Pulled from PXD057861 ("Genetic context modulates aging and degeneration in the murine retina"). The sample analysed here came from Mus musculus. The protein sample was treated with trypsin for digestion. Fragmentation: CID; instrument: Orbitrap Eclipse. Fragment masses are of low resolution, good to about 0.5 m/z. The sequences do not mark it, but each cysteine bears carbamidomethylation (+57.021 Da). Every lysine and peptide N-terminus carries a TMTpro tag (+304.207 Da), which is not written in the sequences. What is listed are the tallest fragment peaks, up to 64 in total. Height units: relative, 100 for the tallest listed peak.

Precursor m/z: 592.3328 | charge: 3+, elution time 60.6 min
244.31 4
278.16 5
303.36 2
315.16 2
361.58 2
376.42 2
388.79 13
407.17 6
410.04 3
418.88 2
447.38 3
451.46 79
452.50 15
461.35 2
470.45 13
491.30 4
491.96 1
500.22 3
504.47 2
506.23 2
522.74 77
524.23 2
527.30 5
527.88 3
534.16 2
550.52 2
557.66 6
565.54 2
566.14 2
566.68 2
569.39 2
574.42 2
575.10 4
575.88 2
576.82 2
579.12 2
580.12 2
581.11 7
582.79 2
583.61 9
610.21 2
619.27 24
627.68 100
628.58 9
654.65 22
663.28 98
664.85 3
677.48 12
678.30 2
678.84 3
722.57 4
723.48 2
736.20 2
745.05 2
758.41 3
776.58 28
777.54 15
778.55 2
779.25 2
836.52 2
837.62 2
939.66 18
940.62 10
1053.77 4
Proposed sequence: AATEVYNEAAK
Reliability: 0.99
Could also be: none close
Mods: only the fixed ones
Formula: C66[13C]14H129N15[15N]4O25
Calculated monoisotopic mass: 1773.9758 Da
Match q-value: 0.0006
From protein: BBSome complex member BBS4 (Bbs4, Q8C1Z7)
Position in protein: 119-129
Taxon: Mus musculus
Identified fragments:
244.31 4 unassigned
278.16 5 unassigned
303.36 2 unassigned
315.16 2 unassigned
361.58 2 unassigned
376.42 2 unassigned
388.79 13 b(5)++
407.17 6 unassigned
410.04 3 unassigned
418.88 2 y(5)++
447.38 3 b(2)
451.46 79 y(1)
452.50 15 y(1) 13C
461.35 2 unassigned
470.45 13 b(6)++
491.30 4 unassigned
491.96 1 unassigned
500.22 3 unassigned
504.47 2 unassigned
506.23 2 unassigned
522.74 77 unassigned
524.23 2 unassigned
527.30 5 b(7)++
527.88 3 unassigned
534.16 2 unassigned
550.52 2 unassigned
557.66 6 unassigned
565.54 2 unassigned
566.14 2 unassigned
566.68 2 unassigned
569.39 2 unassigned
574.42 2 unassigned
575.10 4 unassigned
575.88 2 unassigned
576.82 2 unassigned
579.12 2 unassigned
580.12 2 unassigned
581.11 7 unassigned
582.79 2 unassigned
583.61 9 unassigned
610.21 2 unassigned
619.27 24 unassigned
627.68 100 b(9)++
628.58 9 unassigned
654.65 22 unassigned
663.28 98 b(10)++
664.85 3 unassigned
677.48 12 b(4)
678.30 2 b(4) 13C
678.84 3 unassigned
722.57 4 y(4)
723.48 2 y(4) 13C
736.20 2 unassigned
745.05 2 unassigned
758.41 3 unassigned
776.58 28 b(5)
777.54 15 b(5) 13C
778.55 2 unassigned
779.25 2 unassigned
836.52 2 y(5)
837.62 2 unassigned
939.66 18 b(6)
940.62 10 b(6) 13C
1053.77 4 b(7)